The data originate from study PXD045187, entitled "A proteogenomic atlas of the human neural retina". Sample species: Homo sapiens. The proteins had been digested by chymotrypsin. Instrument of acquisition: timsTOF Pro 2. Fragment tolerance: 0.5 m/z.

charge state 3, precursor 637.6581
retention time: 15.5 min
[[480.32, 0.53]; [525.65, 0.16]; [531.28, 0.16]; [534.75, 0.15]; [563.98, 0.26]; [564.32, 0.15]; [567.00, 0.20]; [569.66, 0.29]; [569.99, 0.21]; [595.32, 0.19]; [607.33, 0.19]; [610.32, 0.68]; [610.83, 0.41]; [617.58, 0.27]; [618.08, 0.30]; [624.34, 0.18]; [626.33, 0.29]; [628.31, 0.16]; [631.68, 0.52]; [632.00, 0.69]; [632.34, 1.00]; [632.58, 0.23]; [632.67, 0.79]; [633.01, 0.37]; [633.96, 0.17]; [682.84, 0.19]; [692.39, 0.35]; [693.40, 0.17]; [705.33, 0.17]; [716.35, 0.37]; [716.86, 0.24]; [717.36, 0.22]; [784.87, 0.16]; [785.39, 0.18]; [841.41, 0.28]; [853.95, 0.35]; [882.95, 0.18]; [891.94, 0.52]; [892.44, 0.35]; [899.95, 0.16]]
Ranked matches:
- KTLHPDLGTDKDKEQW - 0.99
Mods: none
Elemental formula: C84H131N23O28
Precursor mass error: -0.5 ppm
Residues the ladder does not order: P5-D6, L7-G8, T9-K11, D12-Q15
Fragment assignments: 705.33 -> y5, 525.65 -> y8^2+, 610.32 -> y10^2+, 716.35 -> y12^2+, 784.87 -> y13^2+, 841.41 -> y14^2+, 891.94 -> y15^2+, 480.32 -> b4, 692.39 -> b6, 853.95 -> b15^2+, 632.00 -> precursor-18^3+, 693.40 -> b6 iso1